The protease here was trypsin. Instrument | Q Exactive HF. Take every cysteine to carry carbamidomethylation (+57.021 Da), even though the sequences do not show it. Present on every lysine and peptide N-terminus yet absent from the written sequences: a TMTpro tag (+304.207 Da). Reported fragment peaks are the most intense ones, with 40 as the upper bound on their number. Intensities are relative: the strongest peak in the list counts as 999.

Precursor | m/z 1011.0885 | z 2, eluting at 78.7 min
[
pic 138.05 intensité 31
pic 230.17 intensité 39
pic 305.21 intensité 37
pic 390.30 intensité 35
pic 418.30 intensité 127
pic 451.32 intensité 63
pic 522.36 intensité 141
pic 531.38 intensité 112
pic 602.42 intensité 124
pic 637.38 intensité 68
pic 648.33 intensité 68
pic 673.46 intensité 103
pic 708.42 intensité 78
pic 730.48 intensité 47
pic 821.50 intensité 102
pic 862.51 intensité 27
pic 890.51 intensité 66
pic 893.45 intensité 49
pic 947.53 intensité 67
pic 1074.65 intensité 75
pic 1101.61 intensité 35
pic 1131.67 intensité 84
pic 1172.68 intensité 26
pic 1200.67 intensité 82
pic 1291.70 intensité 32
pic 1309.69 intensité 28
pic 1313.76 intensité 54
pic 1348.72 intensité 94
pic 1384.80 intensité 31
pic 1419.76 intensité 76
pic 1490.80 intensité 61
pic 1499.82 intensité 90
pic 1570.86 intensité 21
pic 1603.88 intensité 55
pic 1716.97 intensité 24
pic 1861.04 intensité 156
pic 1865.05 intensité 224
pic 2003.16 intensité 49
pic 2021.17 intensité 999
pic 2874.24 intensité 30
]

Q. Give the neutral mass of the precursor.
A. The calculation (m/z − 1.00728) × 2 returns 2020.162 Da.

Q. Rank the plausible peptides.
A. LLAAGCGPGVLADAK (99%)

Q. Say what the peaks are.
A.
  2021.17 parent
  522.36 y2
  418.30 b1
  602.42 b3
  531.38 b2
  673.46 b4
  821.50 y5
  1348.72 y11
  1499.82 b13
  1131.67 y9
  1200.67 b10
  708.42 y4
  1419.76 y12
  1074.65 y8
  637.38 y3
  947.53 b7
  890.51 b6
  451.32 y1
  1490.80 y13
  1603.88 y14
  1313.76 b11
  730.48 b5
  305.21 whole tag
  390.30 a1
  1101.61 b9
  1291.70 y10
  1384.80 b12
  862.51 a6
  1172.68 a10
  1570.86 b14

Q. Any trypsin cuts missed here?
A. No missed cleavages.

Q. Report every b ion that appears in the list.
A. b1, b2, b3, b4, b5, b6, b7, b9, b10, b11, b12, b13 and b14.

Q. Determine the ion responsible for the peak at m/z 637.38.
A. The m/z 637.38 peak is y3, meaning the last 3 residues (DAK), charge 1+.

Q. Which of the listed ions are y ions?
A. y1, y2, y3, y4, y5, y8, y9, y10, y11, y12, y13 and y14.